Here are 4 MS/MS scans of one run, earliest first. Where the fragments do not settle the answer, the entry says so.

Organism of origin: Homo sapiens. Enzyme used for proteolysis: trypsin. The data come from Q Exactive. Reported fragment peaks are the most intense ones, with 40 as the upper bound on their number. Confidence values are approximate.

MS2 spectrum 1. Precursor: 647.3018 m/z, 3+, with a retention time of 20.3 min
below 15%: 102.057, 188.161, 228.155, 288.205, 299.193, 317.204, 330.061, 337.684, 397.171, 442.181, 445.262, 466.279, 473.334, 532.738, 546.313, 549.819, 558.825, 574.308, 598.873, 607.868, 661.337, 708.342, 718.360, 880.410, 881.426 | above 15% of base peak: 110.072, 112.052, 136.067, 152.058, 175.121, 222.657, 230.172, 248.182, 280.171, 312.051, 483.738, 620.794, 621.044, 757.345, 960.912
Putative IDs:
1. [TMT6plex]-SGAPLS[Phospho]EARRTS[Phospho]YR (0.20)
2. [TMT6plex]-SGAPLS[Phospho]EARRT[Phospho]SYR (0.10)
3. [TMT6plex]-SGAPLS[Phospho]EARRTSY[Phospho]R (0.05)
4. [TMT6plex]-SGAPLSEARRTS[Phospho]Y[Phospho]R (0.05)
5. another sequence or form (0.60)
Annotation (best match): imm E at 102.057 | y1+ at 175.121 | tag ion at 230.172 | b1+ at 317.204 | b3+ at 445.262 | b11++ at 718.360

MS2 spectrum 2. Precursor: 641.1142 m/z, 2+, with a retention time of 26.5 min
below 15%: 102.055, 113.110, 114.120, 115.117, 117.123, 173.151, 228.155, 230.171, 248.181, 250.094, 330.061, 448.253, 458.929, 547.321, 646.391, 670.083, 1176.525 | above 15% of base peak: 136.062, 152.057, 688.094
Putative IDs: unknown

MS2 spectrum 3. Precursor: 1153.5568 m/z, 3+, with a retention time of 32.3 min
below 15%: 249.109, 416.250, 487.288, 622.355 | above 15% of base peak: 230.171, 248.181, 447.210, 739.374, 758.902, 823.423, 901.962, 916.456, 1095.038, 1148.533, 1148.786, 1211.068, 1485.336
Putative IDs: no reliable match

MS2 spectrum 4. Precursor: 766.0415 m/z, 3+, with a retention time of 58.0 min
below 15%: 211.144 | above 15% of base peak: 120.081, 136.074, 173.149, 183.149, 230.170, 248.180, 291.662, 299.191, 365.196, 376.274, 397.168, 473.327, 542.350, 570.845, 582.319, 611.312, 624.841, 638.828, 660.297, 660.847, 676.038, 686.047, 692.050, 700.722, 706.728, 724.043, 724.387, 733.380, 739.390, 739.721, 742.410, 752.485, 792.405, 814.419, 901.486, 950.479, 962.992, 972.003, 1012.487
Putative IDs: unassigned